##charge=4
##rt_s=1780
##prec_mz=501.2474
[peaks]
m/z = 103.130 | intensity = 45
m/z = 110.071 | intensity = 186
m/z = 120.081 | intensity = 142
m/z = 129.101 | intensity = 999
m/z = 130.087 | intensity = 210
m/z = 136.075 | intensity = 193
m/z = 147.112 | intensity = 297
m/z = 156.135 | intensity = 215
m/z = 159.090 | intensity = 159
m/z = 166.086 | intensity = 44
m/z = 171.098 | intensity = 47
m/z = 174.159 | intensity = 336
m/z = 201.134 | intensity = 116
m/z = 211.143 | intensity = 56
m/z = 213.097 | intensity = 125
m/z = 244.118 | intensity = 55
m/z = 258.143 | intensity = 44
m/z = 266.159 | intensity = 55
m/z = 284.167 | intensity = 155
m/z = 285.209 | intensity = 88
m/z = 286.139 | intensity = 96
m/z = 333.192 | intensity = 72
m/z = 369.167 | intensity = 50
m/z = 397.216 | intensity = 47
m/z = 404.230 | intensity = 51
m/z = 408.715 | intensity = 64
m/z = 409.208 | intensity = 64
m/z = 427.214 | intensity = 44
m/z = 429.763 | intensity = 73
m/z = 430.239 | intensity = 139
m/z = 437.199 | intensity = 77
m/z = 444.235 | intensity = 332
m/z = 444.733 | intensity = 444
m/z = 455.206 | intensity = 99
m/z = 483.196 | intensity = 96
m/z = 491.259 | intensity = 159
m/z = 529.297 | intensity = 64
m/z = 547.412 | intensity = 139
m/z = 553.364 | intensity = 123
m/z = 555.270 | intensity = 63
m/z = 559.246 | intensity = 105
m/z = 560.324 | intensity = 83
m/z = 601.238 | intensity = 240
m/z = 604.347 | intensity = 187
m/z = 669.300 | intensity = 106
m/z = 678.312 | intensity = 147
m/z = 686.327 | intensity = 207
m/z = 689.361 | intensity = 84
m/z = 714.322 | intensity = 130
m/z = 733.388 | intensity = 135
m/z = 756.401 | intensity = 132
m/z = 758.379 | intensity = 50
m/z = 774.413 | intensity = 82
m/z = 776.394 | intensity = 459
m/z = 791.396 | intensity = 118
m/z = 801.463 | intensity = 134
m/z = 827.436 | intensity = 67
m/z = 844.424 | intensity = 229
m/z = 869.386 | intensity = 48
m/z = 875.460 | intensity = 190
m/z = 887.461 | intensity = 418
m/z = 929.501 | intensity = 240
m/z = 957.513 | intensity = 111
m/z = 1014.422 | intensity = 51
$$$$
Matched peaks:
| m/z | ion |
|---|---|
| 147.112 | y1+ +K |
| 284.167 | y2+ +H |
| 560.324 | y4+ +YL |
| 689.361 | y5+ +E |
| 776.394 | y6+ +S |
| 875.460 | y7+ +V |
| 758.379 | y13++ |
| 601.238 | b5+ |
| 714.322 | b6+ +I |
| 1014.422 | b9+ +QDG |
| 129.101 | y1-H2O+ |
| 130.087 | y1-NH3+ |
| 266.159 | y2-H2O+ |
| 686.327 | a6+ |
| 286.139 | int. DGL |
| 110.071 | imm. H |
| 136.075 | imm. Y |
Proposed sequence: YEHGNIQDGLVSEYLHK
ID confidence: 0.99
Calculated mass: 2000.9592 Da; Precursor mass error: +0.6 ppm; Explained intensity: 38%; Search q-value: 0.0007; Stretches of unproven order: Y1-G4, Q7-G9, Y14-L15

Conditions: The peptides come from proteins digested with trypsin.